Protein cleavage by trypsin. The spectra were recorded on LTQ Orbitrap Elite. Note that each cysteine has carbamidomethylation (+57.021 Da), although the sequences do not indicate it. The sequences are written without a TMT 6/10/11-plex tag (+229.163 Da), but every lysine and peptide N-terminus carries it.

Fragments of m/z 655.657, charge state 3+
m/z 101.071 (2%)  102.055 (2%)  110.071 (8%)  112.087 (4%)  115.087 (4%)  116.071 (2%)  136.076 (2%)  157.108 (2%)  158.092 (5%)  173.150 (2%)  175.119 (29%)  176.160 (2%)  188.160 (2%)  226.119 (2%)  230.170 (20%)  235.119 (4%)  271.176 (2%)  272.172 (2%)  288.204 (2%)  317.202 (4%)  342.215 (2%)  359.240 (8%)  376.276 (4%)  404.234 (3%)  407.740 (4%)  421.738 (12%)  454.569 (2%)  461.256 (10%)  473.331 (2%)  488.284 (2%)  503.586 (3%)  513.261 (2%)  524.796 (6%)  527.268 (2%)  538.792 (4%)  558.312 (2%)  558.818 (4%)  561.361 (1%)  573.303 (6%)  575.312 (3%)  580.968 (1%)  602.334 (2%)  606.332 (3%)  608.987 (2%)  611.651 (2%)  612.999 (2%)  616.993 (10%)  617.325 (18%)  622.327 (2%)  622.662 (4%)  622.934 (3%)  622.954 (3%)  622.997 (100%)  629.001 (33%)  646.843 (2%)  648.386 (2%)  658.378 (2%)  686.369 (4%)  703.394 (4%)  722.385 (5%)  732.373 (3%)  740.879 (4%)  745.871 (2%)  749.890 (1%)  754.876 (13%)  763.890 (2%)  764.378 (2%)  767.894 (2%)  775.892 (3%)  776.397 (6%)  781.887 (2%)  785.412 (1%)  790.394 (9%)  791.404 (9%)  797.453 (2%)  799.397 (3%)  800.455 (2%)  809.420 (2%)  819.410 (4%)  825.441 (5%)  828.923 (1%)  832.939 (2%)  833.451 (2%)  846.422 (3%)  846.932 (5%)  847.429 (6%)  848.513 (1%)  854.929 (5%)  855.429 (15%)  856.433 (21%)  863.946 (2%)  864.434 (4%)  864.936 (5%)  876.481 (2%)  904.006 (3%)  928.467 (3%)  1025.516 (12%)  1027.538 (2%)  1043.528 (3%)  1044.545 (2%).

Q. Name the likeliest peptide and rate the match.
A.
1. SSGPQRPHS[Phospho]FSEALR - 0.99

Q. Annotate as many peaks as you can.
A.
ion	m/z
y1	175.119
y2	288.204
y3	359.240
y4	488.284
y5	575.312
y6	722.385
b1	317.202
b2	404.234
b3	461.256
b4	558.312
b5	686.369
b6(2+)	421.738
b8(2+)	538.792
y1-H2O	157.108
y1-NH3	158.092
y2-NH3	271.176
y3-NH3	342.215
y7-H3PO4	791.404
y8-H3PO4	928.467
y9-H3PO4	1025.516
y9-H3PO4(2+)	513.261
y13-H3PO4(2+)	732.373
y14-H3PO4(2+)	775.892
b6-NH3	825.441
b9-H3PO4(2+)	573.303
b10-H3PO4(2+)	646.843
b12-H3PO4(2+)	754.876
b13-H3PO4(2+)	790.394
b14-H3PO4(2+)	846.932
precursor-H3PO4(3+)	622.997
internal PQ	226.119
internal PH	235.119
Imm-Q	101.071
Imm-E	102.055
Imm-H	110.071
Imm-R-NH3	112.087
intact tag	230.170
y14-H3PO4(2+) iso1	776.397
b14-H3PO4(2+) iso1	847.429